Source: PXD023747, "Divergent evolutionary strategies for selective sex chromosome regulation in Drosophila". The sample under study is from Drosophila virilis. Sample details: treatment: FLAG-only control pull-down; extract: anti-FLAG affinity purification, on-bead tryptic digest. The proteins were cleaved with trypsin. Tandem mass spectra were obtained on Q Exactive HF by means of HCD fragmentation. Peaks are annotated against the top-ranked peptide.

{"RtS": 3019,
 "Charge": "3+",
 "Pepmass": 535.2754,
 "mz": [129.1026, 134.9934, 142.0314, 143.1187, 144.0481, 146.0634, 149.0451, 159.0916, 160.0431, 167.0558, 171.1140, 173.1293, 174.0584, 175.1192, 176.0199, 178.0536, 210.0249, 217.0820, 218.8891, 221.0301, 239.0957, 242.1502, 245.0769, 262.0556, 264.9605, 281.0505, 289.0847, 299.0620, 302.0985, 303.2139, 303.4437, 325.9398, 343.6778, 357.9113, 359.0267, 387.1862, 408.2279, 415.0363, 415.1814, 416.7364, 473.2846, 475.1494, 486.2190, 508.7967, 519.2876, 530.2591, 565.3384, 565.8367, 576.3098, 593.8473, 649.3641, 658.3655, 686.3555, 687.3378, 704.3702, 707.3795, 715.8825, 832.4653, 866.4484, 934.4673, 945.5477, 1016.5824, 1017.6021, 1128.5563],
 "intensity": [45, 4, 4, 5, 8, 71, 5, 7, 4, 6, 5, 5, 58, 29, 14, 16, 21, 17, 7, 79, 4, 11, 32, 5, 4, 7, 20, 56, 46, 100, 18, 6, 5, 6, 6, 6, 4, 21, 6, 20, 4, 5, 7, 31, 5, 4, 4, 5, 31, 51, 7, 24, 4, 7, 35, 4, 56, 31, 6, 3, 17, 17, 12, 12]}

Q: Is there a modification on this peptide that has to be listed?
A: Yes, the peptide bears acetylation on the N-terminus.

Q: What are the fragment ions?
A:
303.2139 y2
146.0634 a1
174.0584 b1
715.8825 y13 2+
593.8473 y11 2+
302.0985 DEG internal
704.3702 y6
245.0769 DE internal
508.7967 y9 2+
576.3098 y5
832.4653 y7
175.1192 y1
658.3655 y12 2+
289.0847 b2
416.7364 y7 2+
945.5477 y8
217.0820 TD internal
1016.5824 y9
242.1502 GIA internal
687.3378 y6-NH3
649.3641 y12-H2O 2+
415.1814 DEGI internal
143.1187 GI-CO internal
475.1494 b4
565.8367 y10 2+ iso1
171.1140 GI internal
343.6778 y6-H2O 2+
519.2876 y4
565.3384 y10 2+
686.3555 y6-H2O

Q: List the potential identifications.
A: [Acetyl]-MDEGIALKQGTDKR
Confidence in the match: 99%

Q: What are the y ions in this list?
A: y1, y2, y4, y5, y6, y7, y8, y9, y10, y11, y12 and y13.